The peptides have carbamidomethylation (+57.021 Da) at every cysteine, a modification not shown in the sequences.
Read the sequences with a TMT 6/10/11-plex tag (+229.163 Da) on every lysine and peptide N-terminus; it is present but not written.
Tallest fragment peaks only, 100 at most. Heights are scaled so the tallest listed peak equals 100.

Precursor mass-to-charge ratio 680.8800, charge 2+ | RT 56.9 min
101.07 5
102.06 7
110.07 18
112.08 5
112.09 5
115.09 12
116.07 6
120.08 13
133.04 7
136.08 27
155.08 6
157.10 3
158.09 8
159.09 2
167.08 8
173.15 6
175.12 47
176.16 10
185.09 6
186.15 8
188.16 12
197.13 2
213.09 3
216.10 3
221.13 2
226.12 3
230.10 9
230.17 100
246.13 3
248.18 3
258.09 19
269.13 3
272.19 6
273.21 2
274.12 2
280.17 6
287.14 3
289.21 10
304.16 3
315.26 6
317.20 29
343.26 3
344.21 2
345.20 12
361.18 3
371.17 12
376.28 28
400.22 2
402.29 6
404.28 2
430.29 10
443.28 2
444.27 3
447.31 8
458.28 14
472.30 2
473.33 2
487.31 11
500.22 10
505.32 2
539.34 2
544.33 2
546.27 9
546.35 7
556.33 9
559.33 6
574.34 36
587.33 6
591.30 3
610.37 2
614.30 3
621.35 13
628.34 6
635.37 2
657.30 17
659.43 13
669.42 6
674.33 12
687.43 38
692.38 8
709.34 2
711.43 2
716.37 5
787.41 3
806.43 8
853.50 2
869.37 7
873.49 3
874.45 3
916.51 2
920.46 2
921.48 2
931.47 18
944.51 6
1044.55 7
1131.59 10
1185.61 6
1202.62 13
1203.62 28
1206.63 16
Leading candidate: SIGSLPCLER, probability 99%
Chemical formula: C55[13C]4H102N15[15N]O18S
Precursor error: +5.2 ppm
Bond coverage: 8 of 9
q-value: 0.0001
Protein: Nischarin (Nisch, Q80TM9)
Taxon: Mus musculus
Residues the ladder does not order: P6-C7
Peak labels: 175.12 = y(1), 304.16 = y(2), 674.33 = y(5), 787.41 = y(6), 874.45 = y(7), 931.47 = y(8), 1044.55 = y(9), 317.20 = b(1), 430.29 = b(2), 487.31 = b(3), 574.34 = b(4), 687.43 = b(5), 944.51 = b(7), 158.09 = y(1)-NH3, 287.14 = y(2)-NH3, 400.22 = y(3)-NH3, 657.30 = y(5)-NH3, 556.33 = b(4)-H2O, 669.42 = b(5)-H2O, 289.21 = a(1), 402.29 = a(2), 546.35 = a(4), 659.43 = a(5), 916.51 = a(7), 371.17 = int LPC, 500.22 = int PCLE, 102.06 = immonium E, 112.09 = immonium R-NH3, 133.04 = immonium C(cam), 230.17 = intact tag

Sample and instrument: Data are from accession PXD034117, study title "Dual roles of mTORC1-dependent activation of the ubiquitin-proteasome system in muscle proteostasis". The specimen is from Mus musculus. Experimental condition: material: skeletal muscle. The digestion used trypsin. Run on Q Exactive HF.